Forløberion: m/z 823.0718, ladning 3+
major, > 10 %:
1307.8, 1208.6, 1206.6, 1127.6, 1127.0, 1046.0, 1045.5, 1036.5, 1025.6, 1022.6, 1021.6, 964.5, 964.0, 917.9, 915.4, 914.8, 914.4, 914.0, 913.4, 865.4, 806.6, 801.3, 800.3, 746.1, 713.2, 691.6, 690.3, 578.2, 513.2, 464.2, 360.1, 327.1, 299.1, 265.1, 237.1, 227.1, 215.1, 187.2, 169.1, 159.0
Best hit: LTYYTPEYETK[Carbamidomethyl]DTDILAAFR 65%
Observed mass: 2466.194 Da
Marked peaks:
- y4, 464.2
- y6, 690.3
- y9, 1021.6
- y10, 1206.6
- y11, 1307.8
- y13 2+, 800.3
- y14 2+, 865.4
- y15 2+, 913.4
- y16 2+, 964.5
- y17 2+, 1045.5
- y18 2+, 1127.0
- b2, 215.1
- b3-H2O, 360.1
- a2, 187.2
- y9 isotope, 1022.6

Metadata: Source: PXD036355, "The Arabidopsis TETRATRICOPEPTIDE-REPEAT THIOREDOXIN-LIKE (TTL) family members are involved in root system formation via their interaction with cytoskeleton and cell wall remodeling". Sampled organism(s): Arabidopsis thaliana. Recorded for this sample: material: seedlings (2-week-old); extract: anti-GFP immunoprecipitate. Protein cleavage by trypsin. Instrument used: Orbitrap Fusion. Expect fragment mass errors of up to 0.5 m/z.